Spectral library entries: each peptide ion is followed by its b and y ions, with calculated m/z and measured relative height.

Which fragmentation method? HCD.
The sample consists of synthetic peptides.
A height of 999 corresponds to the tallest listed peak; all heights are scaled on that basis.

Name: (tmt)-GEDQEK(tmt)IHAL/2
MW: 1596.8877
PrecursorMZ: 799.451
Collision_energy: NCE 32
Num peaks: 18
287.19 20 b1
340.20 180 y3
416.23 60 b2
453.28 30 y4
531.26 350 b3
573.31 180 b6(2+)
629.86 300 b7(2+)
659.32 40 b4
698.39 999 b8(2+)
733.90 579 b9(2+)
788.36 80 b5
810.54 80 y5
939.58 20 y6
1067.64 120 y7
1145.62 60 b6
1182.67 30 y8
1258.70 80 b7
1311.71 20 y9

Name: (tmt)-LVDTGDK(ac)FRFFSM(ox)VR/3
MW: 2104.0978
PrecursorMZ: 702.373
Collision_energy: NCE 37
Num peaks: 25
175.12 979 y1
274.19 210 y2
343.25 609 b1
421.22 10 y3
442.32 280 b2
500.78 50 b7(2+)
508.25 50 y4
553.28 20 y8(2+)
557.35 999 b3
638.34 290 y9(2+)
652.36 210 b9(2+)
655.32 110 y5
658.40 90 b4
715.42 90 b5
725.90 100 b10(2+)
774.89 160 y12(2+)
799.43 100 b11(2+)
802.39 60 y6
830.45 609 b6
842.95 250 b12(2+)
881.93 30 y14(2+)
916.47 80 b13(2+)
966.00 30 b14(2+)
1000.55 130 b7
1147.62 30 b8

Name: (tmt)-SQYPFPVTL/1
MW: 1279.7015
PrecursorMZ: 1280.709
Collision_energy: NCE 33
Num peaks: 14
233.15 70 y2
317.20 130 b1
332.22 20 y3
429.27 250 y4
445.26 649 b2
576.34 40 y5
608.32 999 b3
673.39 100 y6
705.38 150 b4
836.46 50 y7
852.45 559 b5
949.50 30 b6
1048.57 140 b7
1149.61 60 b8

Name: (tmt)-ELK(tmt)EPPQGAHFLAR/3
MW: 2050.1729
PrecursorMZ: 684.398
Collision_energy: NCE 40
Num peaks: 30
175.12 440 y1
246.16 60 y2
322.19 40 y5(2+)
359.21 330 b1
415.28 240 b3(2+)
472.30 190 b2
479.80 629 b4(2+)
498.77 120 y9(2+)
506.31 140 y4
528.33 290 b5(2+)
547.30 130 y10(2+)
576.86 20 b6(2+)
640.88 140 b7(2+)
643.37 110 y5
669.40 350 b8(2+)
704.91 470 b9(2+)
714.40 80 y6
771.43 260 y7
790.45 50 y12(2+)
829.55 100 b3
846.99 100 y13(2+)
899.48 160 y8
903.52 30 b12(2+)
939.04 70 b13(2+)
958.60 190 b4
996.54 370 y9
1093.59 999 y10
1222.63 110 y11
1337.78 20 b8
1408.82 30 b9